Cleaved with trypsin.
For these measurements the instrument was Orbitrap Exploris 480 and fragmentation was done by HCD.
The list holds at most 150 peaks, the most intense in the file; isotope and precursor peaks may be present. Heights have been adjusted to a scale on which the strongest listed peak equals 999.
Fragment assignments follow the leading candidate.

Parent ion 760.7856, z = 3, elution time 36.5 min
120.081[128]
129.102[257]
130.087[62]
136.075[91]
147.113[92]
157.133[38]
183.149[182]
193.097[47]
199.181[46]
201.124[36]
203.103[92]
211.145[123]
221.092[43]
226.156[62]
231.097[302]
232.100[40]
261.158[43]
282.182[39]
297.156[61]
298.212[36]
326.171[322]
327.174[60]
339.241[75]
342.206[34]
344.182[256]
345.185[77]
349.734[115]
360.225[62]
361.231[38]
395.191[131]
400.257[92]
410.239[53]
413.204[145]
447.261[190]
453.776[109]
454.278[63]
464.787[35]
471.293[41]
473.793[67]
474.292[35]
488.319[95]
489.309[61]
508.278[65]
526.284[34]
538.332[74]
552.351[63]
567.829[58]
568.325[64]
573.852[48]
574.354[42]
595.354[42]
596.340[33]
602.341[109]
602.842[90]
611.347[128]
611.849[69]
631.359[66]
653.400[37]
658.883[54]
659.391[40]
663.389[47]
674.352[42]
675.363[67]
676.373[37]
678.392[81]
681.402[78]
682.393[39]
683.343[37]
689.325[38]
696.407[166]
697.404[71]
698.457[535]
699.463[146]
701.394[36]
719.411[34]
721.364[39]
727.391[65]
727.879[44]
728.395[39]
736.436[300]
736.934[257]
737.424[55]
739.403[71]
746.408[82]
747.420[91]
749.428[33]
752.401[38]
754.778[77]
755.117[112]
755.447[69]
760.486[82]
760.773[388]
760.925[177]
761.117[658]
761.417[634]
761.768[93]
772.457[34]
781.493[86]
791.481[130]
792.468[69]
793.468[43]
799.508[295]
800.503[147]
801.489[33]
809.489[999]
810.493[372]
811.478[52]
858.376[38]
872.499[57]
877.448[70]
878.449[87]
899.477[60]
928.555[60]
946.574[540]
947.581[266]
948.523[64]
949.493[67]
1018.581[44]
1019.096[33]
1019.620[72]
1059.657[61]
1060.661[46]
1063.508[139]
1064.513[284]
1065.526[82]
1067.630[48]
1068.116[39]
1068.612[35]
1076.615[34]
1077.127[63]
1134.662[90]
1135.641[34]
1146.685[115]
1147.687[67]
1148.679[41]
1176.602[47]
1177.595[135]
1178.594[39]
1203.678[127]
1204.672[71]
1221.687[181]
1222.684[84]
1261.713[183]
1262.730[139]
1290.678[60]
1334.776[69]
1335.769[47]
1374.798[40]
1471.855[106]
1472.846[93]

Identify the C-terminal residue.
K, lysine.

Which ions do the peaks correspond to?
mz,ion
120.081,imm(F)
129.102,y1-H2O
130.087,y1-NH3
147.113,y1
183.149,IP-CO internal
201.124,SI internal
211.145,IP internal
226.156,b2
261.158,b6-NH3 2+
297.156,PGAA internal
326.171,PID internal
327.174,PID internal isotope
339.241,PIK internal
349.734,y6 2+
360.225,y3
400.257,y7 2+
410.239,PGAAI internal
413.204,PIDS internal
453.776,b10 2+
454.278,b10 2+ isotope
464.787,y8-H2O 2+
471.293,y4-NH3
473.793,y8 2+
474.292,y8 2+ isotope
488.319,y4
538.332,b6
552.351,PIKNV internal
567.829,b12 2+
573.852,y10 2+
574.354,y10 2+ isotope
595.354,b7
602.341,b13-H2O 2+
602.842,b13-H2O 2+ isotope
611.347,b13 2+
611.849,b13 2+ isotope
631.359,y11 2+
658.883,b14-H2O 2+
678.392,b8-H2O
696.407,b8
697.404,b8 isotope
698.457,y6
699.463,y6 isotope
736.436,y13 2+
736.934,y13 2+ isotope
754.778,parent-H2O 3+
755.117,parent-H2O 3+ isotope
755.447,parent-H2O 3+ 2nd isotope
781.493,y7-H2O
791.481,b9-H2O
792.468,b9-NH3
793.468,b9-NH3 isotope
799.508,y7
809.489,b9
810.493,b9 isotope
928.555,y17 2+
946.574,y8
947.581,y8 isotope
1019.096,y20-H2O 2+
1019.620,b11
1059.657,y9
1060.661,y9 isotope
1067.630,b21 2+
1068.116,y21-NH3 2+
1068.612,y21-NH3 2+ isotope
1076.615,y21 2+
1134.662,b12
1146.685,y10
1147.687,y10 isotope
1203.678,b13-H2O
1204.672,b13-H2O isotope
1221.687,b13
1222.684,b13 isotope
1261.713,y11
1334.776,b14
1335.769,b14 isotope
1374.798,y12
1471.855,y13

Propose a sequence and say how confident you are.
KPGAAIGTIPIDSIFTPIKNVK (99%)
Probable second peptide in the scan: TELIDAMAADAGITK, 2+, precursor 760.39. Ions: b2 231.097, b3 344.182, y8 746.408, y9 877.448, y11 1063.508, y12 1176.602